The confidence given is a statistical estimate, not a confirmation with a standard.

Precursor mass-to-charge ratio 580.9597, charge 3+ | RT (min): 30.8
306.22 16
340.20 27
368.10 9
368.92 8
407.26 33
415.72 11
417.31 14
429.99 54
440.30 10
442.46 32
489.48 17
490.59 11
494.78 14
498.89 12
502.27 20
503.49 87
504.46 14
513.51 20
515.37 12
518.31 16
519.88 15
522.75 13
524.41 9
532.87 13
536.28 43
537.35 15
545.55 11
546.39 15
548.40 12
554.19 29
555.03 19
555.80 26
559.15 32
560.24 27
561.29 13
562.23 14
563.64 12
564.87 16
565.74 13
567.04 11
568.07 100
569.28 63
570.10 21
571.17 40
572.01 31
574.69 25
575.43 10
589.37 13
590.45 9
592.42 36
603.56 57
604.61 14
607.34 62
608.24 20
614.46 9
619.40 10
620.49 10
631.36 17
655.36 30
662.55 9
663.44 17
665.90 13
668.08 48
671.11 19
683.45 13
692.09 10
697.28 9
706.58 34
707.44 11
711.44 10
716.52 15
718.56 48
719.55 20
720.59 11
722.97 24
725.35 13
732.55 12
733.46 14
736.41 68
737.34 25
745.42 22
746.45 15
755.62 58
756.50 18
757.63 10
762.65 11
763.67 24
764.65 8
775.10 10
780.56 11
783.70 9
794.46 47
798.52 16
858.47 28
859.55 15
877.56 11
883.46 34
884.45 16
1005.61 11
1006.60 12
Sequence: KYPELNLFEAETMR
Confidence in the match: firm
Chemical formula: C78H121N19O24S; Precursor mass error: +1.2 ppm; Matched intensity: 42%; Backbone bonds with an ion: 8 of 13; Neutral mass: 1739.857 Da; Residues the ladder does not order: K1-L5, M13-R14
Identified fragments: 306.22: y2; 407.26: y3; 429.99: b7++; 442.46: y7++; 498.89: y8++; 503.49: b8++; 518.31: b4 or y4-H2O; 536.28: y4; 537.35: y4 isotope; 555.80: y9++; 568.07: b9++; 589.37: y5-H2O; 603.56: b10++; 607.34: y5; 608.24: y5 isotope; 631.36: b5; 668.08: b11++; 718.56: b12++; 736.41: y6; 737.34: y6 isotope; 745.42: b6; 858.47: b7; 859.55: b7 isotope; 883.46: y7; 884.45: y7 isotope; 1005.61: b8

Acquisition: In terms of species, the sample is from Eubacterium limosum. Proteins were subjected to digestion with trypsin. Acquisition was done on Orbitrap Fusion. Fragment m/z values are accurate only to about 0.5.